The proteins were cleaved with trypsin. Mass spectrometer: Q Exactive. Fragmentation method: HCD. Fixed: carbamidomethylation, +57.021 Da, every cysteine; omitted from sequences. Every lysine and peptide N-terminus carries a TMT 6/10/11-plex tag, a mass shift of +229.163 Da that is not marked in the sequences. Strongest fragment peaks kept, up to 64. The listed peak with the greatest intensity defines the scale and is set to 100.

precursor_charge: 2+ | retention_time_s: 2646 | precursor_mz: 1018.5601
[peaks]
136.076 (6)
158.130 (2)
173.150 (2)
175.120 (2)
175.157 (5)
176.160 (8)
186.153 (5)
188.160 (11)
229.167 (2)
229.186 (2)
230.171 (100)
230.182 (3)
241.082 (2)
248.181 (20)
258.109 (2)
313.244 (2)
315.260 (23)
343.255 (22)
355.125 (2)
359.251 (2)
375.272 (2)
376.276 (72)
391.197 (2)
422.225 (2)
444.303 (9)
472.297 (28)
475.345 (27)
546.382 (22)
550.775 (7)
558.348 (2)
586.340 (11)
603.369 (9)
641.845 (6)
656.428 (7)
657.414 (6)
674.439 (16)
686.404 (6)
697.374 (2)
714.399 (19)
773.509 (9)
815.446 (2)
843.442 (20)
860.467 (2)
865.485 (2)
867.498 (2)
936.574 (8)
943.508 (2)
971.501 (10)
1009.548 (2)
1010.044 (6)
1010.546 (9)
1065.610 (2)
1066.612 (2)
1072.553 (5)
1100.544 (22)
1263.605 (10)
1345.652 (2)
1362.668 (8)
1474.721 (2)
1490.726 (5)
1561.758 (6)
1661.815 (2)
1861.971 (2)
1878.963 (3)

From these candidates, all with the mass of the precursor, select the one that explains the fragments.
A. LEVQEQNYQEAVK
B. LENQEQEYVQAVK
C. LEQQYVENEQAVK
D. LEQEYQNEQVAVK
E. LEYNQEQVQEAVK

Option B: LENQEQEYVQAVK. Matched fragment ions of the b and y series: 7 for A, 18 for B, 9 for C, 9 for D and 7 for E.

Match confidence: 99%
Annotation: Y immonium = 136.076; tag ion = 230.171; int. QE = 258.109; a1 = 315.260; b1 = 343.255; y1-NH3 = 359.251; y1 = 376.276; int. YVQ = 391.197; a2 = 444.303; b2 = 472.297; y2 = 475.345; y3 = 546.382; a3 = 558.348; b3 = 586.340; y4-H2O = 656.428; y4-NH3 = 657.414; y4 = 674.439; a4 = 686.404; b4-NH3 = 697.374; b4 = 714.399; y5 = 773.509; a5 = 815.446; b5 = 843.442; y6 = 936.574; a6 = 943.508; b6 = 971.501; precursor-H2O++ = 1009.548; precursor-NH3++ = 1010.044; precursor-NH3++ 13C = 1010.546; y7 = 1065.610; y7 13C = 1066.612; a7 = 1072.553; b7 = 1100.544; b8 = 1263.605; b9-NH3 = 1345.652; b9 = 1362.668; b10 = 1490.726; b11 = 1561.758